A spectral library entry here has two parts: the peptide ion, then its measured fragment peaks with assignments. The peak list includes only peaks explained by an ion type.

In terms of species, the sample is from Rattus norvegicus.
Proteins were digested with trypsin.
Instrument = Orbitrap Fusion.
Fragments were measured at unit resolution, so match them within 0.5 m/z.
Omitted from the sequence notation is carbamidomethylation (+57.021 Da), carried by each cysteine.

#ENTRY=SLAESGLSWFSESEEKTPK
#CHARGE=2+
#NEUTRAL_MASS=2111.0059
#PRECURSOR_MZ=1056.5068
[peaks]
(147.1 18) y1
(173.1 73) a2
(201.2 100) b2
(227.2 18) y2-NH3
(244.2 34) y2 or a3
(272.2 44) b3
(345.2 22) y3
(383.2 13) b4-H2O
(401.3 22) b4
(473.5 31) y4
(527.3 18) b6-H2O
(818.4 19) y7
(1034.5 43) y9
(1181.6 45) y10
(1182.6 15) y10 M+1
Reliability: 99%